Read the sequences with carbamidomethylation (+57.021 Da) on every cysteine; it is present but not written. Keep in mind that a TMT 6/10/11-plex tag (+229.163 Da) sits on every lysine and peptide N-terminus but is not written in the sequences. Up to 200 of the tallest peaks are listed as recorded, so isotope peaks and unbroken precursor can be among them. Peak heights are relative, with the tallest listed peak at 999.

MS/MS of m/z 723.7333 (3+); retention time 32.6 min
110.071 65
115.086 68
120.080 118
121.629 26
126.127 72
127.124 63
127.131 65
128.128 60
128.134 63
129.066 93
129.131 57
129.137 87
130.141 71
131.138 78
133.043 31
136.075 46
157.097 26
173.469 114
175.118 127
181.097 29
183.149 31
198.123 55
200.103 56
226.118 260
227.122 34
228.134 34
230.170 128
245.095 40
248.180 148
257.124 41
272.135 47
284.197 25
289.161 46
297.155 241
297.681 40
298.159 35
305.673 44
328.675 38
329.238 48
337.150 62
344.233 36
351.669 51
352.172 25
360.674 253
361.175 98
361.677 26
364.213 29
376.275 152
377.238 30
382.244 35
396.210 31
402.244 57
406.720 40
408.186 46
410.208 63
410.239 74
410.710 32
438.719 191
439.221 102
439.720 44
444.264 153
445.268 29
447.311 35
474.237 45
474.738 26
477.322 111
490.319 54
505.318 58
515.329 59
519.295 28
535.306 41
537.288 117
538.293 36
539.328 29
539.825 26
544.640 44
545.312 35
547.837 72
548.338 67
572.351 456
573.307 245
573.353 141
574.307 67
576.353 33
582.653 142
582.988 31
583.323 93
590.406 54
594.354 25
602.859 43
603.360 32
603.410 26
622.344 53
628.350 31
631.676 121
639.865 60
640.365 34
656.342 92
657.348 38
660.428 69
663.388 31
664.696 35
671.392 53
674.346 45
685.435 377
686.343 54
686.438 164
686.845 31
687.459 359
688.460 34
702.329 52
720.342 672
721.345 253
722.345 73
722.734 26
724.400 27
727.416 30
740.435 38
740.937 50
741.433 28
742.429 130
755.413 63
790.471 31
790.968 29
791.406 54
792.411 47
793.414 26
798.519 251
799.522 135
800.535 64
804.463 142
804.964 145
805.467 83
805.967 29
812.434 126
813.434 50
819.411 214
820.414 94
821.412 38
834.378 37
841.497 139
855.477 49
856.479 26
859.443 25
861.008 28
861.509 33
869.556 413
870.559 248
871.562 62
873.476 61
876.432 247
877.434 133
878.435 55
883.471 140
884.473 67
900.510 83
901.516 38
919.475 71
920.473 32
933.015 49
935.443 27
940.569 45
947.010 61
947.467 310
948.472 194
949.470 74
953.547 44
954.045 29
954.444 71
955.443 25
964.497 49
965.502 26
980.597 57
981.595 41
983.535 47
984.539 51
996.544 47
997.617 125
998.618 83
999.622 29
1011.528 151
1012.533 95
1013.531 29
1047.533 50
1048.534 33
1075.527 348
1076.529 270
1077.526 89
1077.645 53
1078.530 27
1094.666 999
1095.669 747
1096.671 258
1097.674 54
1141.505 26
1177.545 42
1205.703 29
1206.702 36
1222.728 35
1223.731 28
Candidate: VDEM[Oxidation]VGAQPQALLGLLNR (99%)
Matched intensity: 64%
Bond coverage: 17 of 17
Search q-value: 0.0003
Source protein: Thioredoxin (CTHT_0037020, G0S7P1)
Location: 88-105
Protein's organism: Chaetomium thermophilum
Measured neutral mass: 2168.178 Da
Fragment matches: 1094.666 (y10); 1095.669 (y10+i); 720.342 (b4); 572.351 (y5); 869.556 (y8); 685.435 (y6); 1075.527 (b8); 947.467 (b7); 1076.529 (b8+i); 226.118 (int(QP)); 1096.671 (y10+2i); 721.345 (b4+i); 798.519 (y7); 870.559 (y8+i); 876.432 (b6); 573.307 (b3); 297.155 (int(AQP)); 819.411 (b5); 948.472 (b7+i); 686.438 (y6+i); 444.264 (b2); 1011.528 (b8-64); 573.353 (y5+i); 883.471 (b7-64); 799.522 (y7+i); 877.434 (b6+i); 230.170 (whole tag); 175.118 (y1); 812.434 (b6-64); 997.617 (y9); 1012.533 (b8-64+i); 820.414 (b5+i); 129.066 (int(GA)); 656.342 (b4-64); 1077.526 (b8+2i); 129.137 (reporter ion); 998.618 (y9+i); 131.138 (reporter ion); 410.239 (int(PQAL)); 949.470 (b7+2i); 722.345 (b4+2i); 126.127 (reporter ion); 547.837 (y10(2+)); 919.475 (a7); 130.141 (reporter ion); 548.338 (y10(2+)+i); 884.473 (b7-64+i); 574.307 (b3+i); 127.131 (reporter ion); 127.124 (reporter ion); 755.413 (b5-64); 128.134 (reporter ion); 871.562 (y8+2i); 128.128 (reporter ion); 515.329 (y4); 129.131 (reporter ion); 402.244 (y3); 200.103 (int(AQ)); 198.123 (int(QP-28)); 878.435 (b6+2i); 1097.674 (y10+3i); 1077.645 (y10-17); 702.329 (b4-18); 1047.533 (a8); 813.434 (b6-64+i); 329.238 (b1); 272.135 (y2-17); 289.161 (y2); 257.124 (int(GAQ)); 821.412 (b5+2i); 657.348 (b4-64+i); 1206.702 (y11-17+i); 298.159 (int(AQP)+i); 1222.728 (y11); 545.312 (a3); 227.122 (int(QP)+i); 228.134 (int(LN)); 1048.534 (a8+i); 920.473 (a7+i); 539.328 (y10-17(2+)); 1013.531 (b8-64+2i); 445.268 (b2+i); 999.622 (y9+2i); 1205.703 (y11-17); 1223.731 (y11+i); 1078.530 (b8+3i); 539.825 (y10-17(2+)+i); 157.097 (int(VG)); 284.197 (int(LLG))

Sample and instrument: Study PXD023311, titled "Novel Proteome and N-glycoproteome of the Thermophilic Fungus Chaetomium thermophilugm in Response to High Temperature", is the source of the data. The biological material was derived from Thermochaetoides thermophila. Recorded for this sample: strain: CGMCC 3.17990; material: mycelium; medium: CCM medium; time: 3 days growth; temperature: 30, 50 and 55 °C mixed in one TMT set; fraction: 17. The proteins underwent trypsin digestion. Fragment spectra were generated by HCD and measured on Q Exactive Plus.